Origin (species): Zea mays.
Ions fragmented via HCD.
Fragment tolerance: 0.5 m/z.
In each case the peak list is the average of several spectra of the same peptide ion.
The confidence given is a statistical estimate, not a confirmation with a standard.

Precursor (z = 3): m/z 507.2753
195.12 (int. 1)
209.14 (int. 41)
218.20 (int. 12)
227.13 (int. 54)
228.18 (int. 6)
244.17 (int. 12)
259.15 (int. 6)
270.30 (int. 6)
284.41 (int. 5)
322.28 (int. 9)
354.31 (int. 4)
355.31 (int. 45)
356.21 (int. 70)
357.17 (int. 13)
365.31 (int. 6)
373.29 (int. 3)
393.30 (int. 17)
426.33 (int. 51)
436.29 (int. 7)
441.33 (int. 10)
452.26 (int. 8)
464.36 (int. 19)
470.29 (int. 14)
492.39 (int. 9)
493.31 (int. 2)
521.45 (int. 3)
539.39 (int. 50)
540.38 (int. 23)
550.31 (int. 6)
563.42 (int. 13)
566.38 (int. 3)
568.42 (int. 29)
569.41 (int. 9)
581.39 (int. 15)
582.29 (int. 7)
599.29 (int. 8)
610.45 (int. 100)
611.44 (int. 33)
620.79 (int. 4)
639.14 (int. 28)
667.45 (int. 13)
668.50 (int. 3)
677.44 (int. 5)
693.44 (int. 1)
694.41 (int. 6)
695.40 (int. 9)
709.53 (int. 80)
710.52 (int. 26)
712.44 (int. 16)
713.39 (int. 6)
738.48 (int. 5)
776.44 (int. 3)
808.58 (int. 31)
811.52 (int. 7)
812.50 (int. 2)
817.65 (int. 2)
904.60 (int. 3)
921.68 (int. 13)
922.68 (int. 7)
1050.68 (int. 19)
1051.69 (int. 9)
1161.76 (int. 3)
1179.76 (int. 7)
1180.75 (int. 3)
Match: ENPEELVVALAHAK (very strong, 99%)
Mods: none
Theoretical neutral mass: 1518.8042 Da
Intensity explained: 69%
Bond coverage: 12 of 13
Assigned peaks:
195.12 (int. 1) none
209.14 (int. 41) none
218.20 (int. 12) y2
227.13 (int. 54) b2-NH3
228.18 (int. 6) none
244.17 (int. 12) b2
259.15 (int. 6) none
270.30 (int. 6) none
284.41 (int. 5) none
322.28 (int. 9) none
354.31 (int. 4) none
355.31 (int. 45) y3
356.21 (int. 70) none
357.17 (int. 13) none
365.31 (int. 6) none
373.29 (int. 3) none
393.30 (int. 17) none
426.33 (int. 51) y4
436.29 (int. 7) none
441.33 (int. 10) none
452.26 (int. 8) b4-H2O
464.36 (int. 19) y13+++
470.29 (int. 14) b4
492.39 (int. 9) none
493.31 (int. 2) none
521.45 (int. 3) y5-H2O
539.39 (int. 50) y5
540.38 (int. 23) y5 iso1
550.31 (int. 6) none
563.42 (int. 13) none
566.38 (int. 3) none
568.42 (int. 29) none
569.41 (int. 9) none
581.39 (int. 15) b5-H2O or y11-H2O++
582.29 (int. 7) none
599.29 (int. 8) b5
610.45 (int. 100) y6
611.44 (int. 33) y6 iso1
620.79 (int. 4) none
639.14 (int. 28) y12++
667.45 (int. 13) none
668.50 (int. 3) none
677.44 (int. 5) none
693.44 (int. 1) none
694.41 (int. 6) b6-H2O
695.40 (int. 9) b6-NH3
709.53 (int. 80) y7
710.52 (int. 26) y7 iso1
712.44 (int. 16) b6
713.39 (int. 6) b6 iso1
738.48 (int. 5) none
776.44 (int. 3) none
808.58 (int. 31) y8
811.52 (int. 7) b7
812.50 (int. 2) b7 iso1
817.65 (int. 2) none
904.60 (int. 3) y9-NH3
921.68 (int. 13) y9
922.68 (int. 7) y9 iso1
1050.68 (int. 19) y10
1051.69 (int. 9) y10 iso1
1161.76 (int. 3) y11-H2O
1179.76 (int. 7) y11
1180.75 (int. 3) y11 iso1